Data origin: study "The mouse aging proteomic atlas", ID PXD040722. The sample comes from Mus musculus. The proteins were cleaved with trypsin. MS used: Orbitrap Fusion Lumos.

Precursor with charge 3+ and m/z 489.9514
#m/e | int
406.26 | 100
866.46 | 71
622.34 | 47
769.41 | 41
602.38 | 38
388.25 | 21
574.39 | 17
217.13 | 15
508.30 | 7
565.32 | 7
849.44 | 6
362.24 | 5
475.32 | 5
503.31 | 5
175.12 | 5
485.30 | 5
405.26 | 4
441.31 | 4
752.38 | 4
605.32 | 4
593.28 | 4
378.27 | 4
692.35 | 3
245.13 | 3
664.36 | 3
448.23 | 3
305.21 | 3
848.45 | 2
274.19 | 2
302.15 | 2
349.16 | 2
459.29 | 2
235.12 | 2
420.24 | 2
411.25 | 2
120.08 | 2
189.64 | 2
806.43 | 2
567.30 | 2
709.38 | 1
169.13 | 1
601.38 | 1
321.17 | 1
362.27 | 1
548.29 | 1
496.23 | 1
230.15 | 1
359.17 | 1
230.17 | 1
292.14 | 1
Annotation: 175.12 = y1 +R; 274.19 = y2 +V; 411.25 = y3 +H; 508.30 = y4 +P; 565.32 = y5 +G; 622.34 = y6 +G; 769.41 = y7 +F; 866.46 = y8 +P; 406.26 = b1 +[+304.2071]-T; 503.31 = b2 +P; 602.38 = b3 +V; 548.29 = y5-NH3; 605.32 = y6-NH3; 752.38 = y7-NH3; 849.44 = y8-NH3; 485.30 = b2-H2O; 378.27 = a1; 475.32 = a2; 574.39 = a3; 217.13 = internal-PF-CO; 235.12 = internal-PH; 245.13 = internal-PF; 292.14 = internal-GPH; 302.15 = internal-PFG; 349.16 = internal-GGPH; 359.17 = internal-PFGG; 593.28 = internal-PFGGPH; 120.08 = imm. F; 305.21 = intact tag
Candidate sequences:
1. [+304.2071]-TPVPFGGPHVR (confidence 99%)
Mods: a TMTpro tag on the N-terminus
Explained intensity: 86%
Bond coverage: 10 of 10
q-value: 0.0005
Taxon: Mus musculus
Precursor neutral mass: 1466.832 Da